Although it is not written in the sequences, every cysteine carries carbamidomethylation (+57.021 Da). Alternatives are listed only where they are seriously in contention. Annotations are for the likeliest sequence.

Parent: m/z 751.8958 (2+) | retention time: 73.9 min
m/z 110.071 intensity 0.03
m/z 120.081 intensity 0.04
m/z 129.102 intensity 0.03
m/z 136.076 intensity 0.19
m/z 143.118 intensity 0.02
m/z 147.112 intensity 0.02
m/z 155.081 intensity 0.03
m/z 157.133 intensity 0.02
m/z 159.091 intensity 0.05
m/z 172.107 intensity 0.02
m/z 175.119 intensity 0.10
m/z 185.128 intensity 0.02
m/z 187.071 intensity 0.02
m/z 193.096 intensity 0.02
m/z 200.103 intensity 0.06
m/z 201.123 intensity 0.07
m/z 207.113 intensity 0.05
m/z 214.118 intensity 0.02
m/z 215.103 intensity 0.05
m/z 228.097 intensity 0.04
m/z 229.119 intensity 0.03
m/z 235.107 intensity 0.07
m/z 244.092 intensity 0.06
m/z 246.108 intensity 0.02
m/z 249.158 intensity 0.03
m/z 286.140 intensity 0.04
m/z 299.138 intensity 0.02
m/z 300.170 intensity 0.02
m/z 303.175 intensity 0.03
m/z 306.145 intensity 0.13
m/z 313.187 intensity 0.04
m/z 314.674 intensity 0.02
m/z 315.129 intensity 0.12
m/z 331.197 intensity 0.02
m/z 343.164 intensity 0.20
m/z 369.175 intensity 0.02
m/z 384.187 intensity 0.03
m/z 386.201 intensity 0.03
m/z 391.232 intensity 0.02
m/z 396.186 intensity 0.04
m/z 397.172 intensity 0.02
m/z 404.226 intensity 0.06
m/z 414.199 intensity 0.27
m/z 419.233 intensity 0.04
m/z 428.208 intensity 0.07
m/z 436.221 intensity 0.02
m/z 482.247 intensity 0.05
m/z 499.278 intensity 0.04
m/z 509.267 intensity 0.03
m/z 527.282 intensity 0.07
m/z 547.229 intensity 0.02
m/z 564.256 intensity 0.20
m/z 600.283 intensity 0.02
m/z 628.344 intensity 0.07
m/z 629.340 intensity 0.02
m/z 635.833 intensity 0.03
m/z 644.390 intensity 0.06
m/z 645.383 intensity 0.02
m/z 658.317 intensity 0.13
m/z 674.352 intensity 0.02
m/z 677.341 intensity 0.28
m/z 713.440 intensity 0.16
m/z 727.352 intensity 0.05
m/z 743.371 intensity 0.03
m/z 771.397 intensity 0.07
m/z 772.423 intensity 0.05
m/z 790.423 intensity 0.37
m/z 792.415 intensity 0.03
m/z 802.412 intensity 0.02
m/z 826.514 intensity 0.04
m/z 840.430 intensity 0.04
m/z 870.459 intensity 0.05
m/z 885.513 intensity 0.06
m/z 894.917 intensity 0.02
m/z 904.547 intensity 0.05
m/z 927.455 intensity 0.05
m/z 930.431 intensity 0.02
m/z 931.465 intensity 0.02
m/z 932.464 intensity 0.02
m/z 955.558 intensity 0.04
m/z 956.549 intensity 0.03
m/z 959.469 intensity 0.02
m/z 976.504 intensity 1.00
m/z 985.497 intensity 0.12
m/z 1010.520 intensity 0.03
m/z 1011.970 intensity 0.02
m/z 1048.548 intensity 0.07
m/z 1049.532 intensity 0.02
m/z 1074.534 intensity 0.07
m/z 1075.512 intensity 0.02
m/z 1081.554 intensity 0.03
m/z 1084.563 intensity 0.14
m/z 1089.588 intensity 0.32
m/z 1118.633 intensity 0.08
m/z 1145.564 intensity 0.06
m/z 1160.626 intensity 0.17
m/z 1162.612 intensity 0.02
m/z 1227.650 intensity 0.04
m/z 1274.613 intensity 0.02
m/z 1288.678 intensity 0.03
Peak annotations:
175.119: y1 +R
658.317: y5
771.397: y6 +I
386.201: y6++
870.459: y7 +V
985.497: y8 +D
1084.563: y9 +V
235.107: b2 +SF
306.145: b3 +A
419.233: b4 +I
207.113: a2
391.232: a4
120.081: Imm-F
Best hit: SFAIVDVIPQEER
How sure: 90%
Could also be: none
PTMs: none
Error: -0.4 ppm
Explained intensity: 14%
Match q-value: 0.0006
Residues whose order the peaks leave open: S1-F2, P9-E12
Looks chimeric with: STGLAFSLYQAM[Oxidation]AK (2+), giving y1 147.112, b3 246.108, y4 436.221, y7 840.430, y8 927.455, y9 1074.534, y10 1145.564

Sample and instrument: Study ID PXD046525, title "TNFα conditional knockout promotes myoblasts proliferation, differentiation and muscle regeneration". The sample originates from Mus musculus. The sample: material: primary myoblasts; genotype: floxed control (Tnf flox); time: 2 days differentiation; extract: nuclear protein fraction. Enzyme: trypsin. For these measurements the instrument was Orbitrap Exploris 480 and fragmentation was done by HCD.